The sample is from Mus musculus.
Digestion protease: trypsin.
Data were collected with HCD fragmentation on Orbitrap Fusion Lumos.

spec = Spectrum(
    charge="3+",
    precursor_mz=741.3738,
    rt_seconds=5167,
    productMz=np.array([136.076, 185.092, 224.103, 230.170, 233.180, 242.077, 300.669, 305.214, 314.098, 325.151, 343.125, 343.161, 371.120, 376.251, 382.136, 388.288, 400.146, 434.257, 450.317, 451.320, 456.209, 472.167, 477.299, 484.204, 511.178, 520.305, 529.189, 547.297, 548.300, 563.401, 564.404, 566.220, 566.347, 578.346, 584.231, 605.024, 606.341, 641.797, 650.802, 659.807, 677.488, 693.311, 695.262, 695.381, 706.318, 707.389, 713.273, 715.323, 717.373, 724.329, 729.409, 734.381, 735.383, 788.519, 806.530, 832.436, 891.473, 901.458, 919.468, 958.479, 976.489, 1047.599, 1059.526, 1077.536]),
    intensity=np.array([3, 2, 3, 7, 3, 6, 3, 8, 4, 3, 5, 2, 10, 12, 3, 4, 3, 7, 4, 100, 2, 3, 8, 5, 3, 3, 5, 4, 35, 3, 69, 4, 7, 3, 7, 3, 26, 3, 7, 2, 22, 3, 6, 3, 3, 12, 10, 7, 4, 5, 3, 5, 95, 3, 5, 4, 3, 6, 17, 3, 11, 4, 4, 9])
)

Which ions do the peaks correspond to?
451.320 y1, 564.404 y2, 677.488 y3, 806.530 y4, 376.251 b1, 477.299 b2, 606.341 b3, 735.383 b4, 832.436 b5, 919.468 b6, 976.489 b7, 1077.536 b8, 788.519 y4-18, 1047.599 y7-98, 695.381 y11-98^2+, 717.373 b4-18, 901.458 b6-18, 958.479 b7-18, 1059.526 b8-18, 578.346 a3, 707.389 a4, 891.473 a6, 185.092 internal-PS, 343.161 internal-PSGT, 305.214 cleaved tag

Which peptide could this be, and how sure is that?
(tmtpro)-ATEEPSGTGS(ph)DELIK(tmtpro) - 0.98

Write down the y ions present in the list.
y1, y2, y3 and y4.

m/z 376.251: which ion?
Identity of m/z 376.251: b1 - the first residue (A), charge 1+.